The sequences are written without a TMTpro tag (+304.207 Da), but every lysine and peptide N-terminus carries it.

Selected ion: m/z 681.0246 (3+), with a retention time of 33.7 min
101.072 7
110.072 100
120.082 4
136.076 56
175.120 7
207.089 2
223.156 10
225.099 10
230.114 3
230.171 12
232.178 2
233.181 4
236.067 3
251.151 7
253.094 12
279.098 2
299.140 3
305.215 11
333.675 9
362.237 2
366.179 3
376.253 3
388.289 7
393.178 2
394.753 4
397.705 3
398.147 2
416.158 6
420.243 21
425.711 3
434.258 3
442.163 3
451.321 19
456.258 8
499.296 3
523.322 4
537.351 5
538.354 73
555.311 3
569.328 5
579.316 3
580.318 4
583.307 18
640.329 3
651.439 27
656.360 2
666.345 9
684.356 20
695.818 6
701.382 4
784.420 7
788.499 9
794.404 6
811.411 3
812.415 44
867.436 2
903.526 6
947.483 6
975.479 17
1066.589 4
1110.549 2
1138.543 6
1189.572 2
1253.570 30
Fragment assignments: 101.072 -> imm Q; 110.072 -> imm H; 136.076 -> imm Y; 223.156 -> int(HI-28); 225.099 -> int(DH-28); 230.114 -> int(TQ); 251.151 -> int(HI); 253.094 -> int(DH); 279.098 -> int(YD); 305.215 -> intact tag; 366.179 -> int(DHI); 393.178 -> int(YTQ); 394.753 -> y4^2; 416.158 -> int(YDH); 420.243 -> b1; 442.163 -> int(YYD); 451.321 -> y1; 538.354 -> y2; 555.311 -> a2; 583.307 -> b2; 651.439 -> y3; 656.360 -> a3; 666.345 -> b3-18; 684.356 -> b3; 695.818 -> b8^2; 784.420 -> a4; 788.499 -> y4; 794.404 -> b4-18; 811.411 -> y10^2; 812.415 -> b4; 903.526 -> y5; 947.483 -> a5; 975.479 -> b5; 1066.589 -> y6; 1110.549 -> a6; 1138.543 -> b6; 1253.570 -> b7
Sequence: DYTQYYDHISK, probability 99%
PTMs: only the fixed ones; Calculated mass: 2040.0450 Da; Intensity explained: 84%; Species: Mus musculus; Measured neutral mass: 2040.052 Da

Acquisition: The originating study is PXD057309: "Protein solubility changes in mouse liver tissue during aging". The sample material stems from Mus musculus. Experimental condition: run type: fraction series; material: liver; fraction: 40. enzyme=trypsin. Instrument and fragmentation method: Orbitrap Exploris 480, HCD.